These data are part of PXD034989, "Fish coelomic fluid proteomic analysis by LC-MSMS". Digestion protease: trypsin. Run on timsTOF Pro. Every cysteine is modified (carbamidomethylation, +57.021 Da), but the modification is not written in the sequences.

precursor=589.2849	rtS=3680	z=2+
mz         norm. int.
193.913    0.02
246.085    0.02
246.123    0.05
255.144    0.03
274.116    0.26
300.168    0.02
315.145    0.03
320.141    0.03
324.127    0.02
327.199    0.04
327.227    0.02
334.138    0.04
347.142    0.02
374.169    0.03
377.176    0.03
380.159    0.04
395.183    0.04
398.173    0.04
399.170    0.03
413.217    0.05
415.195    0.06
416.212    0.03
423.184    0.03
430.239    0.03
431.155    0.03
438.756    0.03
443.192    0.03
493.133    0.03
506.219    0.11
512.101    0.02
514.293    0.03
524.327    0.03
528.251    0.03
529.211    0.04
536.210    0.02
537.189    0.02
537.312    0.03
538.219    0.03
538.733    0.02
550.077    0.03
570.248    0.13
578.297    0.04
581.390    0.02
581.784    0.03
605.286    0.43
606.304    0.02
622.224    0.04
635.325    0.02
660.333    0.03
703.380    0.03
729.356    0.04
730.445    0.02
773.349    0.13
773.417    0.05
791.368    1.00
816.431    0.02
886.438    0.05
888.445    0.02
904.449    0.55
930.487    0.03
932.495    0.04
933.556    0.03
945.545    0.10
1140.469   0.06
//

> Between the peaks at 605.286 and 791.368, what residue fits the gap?
Observed difference: 186.082. Matching residue: tryptophan (W). Residue mass: 186.079.

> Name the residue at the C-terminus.
Arginine, R.

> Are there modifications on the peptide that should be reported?
No, none.

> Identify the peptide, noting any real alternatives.
SWIWVESDR, confident

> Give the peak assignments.
246.123 a2
274.116 b2
300.168 int. WI
377.176 y3
415.195 int. WVE
506.219 y4
605.286 y5
773.349 y6-H2O
791.368 y6
886.438 y7-H2O
904.449 y7

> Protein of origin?
Complement C1q-like protein 2 (LOC115177627, A0A674BRM7, Salmo trutta), residues 225 to 233.

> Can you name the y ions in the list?
y3, y4, y5, y6 and y7.

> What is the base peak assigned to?
That's y6 at m/z 791.368, in other words the last 6 residues (WVESDR), charge 1+.